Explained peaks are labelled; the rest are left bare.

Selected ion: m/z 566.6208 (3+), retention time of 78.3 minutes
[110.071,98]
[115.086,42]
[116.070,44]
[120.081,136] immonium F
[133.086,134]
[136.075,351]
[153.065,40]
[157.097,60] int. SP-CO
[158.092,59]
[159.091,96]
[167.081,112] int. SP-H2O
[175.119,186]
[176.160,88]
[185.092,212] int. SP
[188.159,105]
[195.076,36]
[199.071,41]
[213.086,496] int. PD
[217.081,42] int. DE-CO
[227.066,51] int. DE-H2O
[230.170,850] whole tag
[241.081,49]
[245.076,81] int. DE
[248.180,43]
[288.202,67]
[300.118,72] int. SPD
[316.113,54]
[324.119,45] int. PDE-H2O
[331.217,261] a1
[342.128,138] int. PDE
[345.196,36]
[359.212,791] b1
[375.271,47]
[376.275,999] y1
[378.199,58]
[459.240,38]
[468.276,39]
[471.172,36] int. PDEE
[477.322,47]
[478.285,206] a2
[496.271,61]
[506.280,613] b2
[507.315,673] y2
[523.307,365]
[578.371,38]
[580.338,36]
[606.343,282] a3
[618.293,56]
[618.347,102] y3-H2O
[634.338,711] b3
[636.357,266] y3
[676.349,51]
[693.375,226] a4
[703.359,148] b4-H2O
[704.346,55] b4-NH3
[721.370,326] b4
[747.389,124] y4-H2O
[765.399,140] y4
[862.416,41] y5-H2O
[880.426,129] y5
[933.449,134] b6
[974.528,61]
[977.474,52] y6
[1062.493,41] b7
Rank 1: (+229.16)-EFQSPDEEMK(+229.16)
Certainty: 99%
Could also be: nothing close
Molecular formula: C68[13C]8H118N14[15N]2O25S | Error: +1.3 ppm | Share of listed intensity explained: 78% | Cleavages seen: 9 of 9 | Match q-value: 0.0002 | Protein match: Splicing factor 3B subunit 1 (SF3B1, O75533) | Position in protein: 776-785 | Precursor neutral mass: 1696.841 Da

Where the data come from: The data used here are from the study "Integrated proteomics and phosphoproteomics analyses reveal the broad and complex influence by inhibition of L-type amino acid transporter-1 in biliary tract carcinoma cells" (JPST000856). The sample derives from Homo sapiens. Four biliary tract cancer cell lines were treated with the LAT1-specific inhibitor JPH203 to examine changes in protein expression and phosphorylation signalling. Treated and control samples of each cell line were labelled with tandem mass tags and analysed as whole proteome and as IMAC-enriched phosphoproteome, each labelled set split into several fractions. Experimental condition: strain: KKU-213; material: biliary tract cancer cells; extract: whole proteome. Digest: trypsin. The instrument was Q Exactive.